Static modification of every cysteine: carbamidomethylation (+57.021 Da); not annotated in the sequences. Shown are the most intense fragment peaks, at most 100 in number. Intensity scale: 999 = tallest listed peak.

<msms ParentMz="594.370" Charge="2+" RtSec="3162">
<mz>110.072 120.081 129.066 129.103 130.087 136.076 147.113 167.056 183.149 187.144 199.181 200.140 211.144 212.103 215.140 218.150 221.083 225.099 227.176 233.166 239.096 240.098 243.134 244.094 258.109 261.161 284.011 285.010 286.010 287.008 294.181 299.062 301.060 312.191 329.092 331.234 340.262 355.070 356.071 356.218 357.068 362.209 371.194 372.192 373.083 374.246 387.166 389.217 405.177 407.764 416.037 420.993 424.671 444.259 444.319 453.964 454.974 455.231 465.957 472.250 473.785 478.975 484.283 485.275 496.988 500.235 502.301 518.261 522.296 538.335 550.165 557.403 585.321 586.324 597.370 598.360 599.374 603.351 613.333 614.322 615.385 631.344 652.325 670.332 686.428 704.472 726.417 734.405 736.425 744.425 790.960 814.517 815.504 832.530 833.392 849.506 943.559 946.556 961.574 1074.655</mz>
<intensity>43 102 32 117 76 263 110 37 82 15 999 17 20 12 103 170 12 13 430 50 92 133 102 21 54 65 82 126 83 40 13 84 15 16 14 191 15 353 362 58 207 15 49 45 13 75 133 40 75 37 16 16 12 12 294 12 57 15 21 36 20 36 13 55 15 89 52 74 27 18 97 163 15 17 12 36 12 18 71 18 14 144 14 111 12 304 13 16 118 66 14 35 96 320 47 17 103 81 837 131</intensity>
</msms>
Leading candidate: LLEQFILLAK
Conf.: secure, 99%
Lower-ranked matches: none
Chemical formula: C58H98N12O14
Intensity explained: 64%
Source protein: COP9 signalosome complex subunit 7b (COPS7B, Q9H9Q2)
Measured neutral mass: 1186.725 Da
Fragment assignments: {"y1+": 147.113, "y2+": 218.150, "y3+": 331.234, "y4+": 444.319, "y5+": 557.403, "y6+": 704.472, "y7+": 832.530, "y8+": 961.574, "y9+": 1074.655, "b2+": 227.176, "b3+": 356.218, "b5+": 631.344, "b6+": 744.425, "y1-H2O+": 129.103, "y1-NH3+": 130.087, "y2-H2O+": 200.140, "y7-NH3+": 815.504, "y8-H2O+": 943.559, "b5-H2O+": 613.333, "b5-NH3+": 614.322, "b6-H2O+": 726.417, "a2+": 199.181, "a5+": 603.351, "internal LE-CO": 215.140, "internal FI-CO": 233.166, "internal EQ-H2O": 240.098, "internal LE": 243.134, "internal EQ": 258.109, "internal FI": 261.161, "internal ILL": 340.262, "internal LEQ": 371.194, "internal FIL": 374.246, "internal EQF-H2O": 387.166, "internal QFI": 389.217, "internal EQF": 405.177, "internal QFIL": 502.301, "internal LEQF": 518.261, "Imm-F": 120.081}

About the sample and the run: The sample comes from Homo sapiens. The experiment used HCD for fragmentation.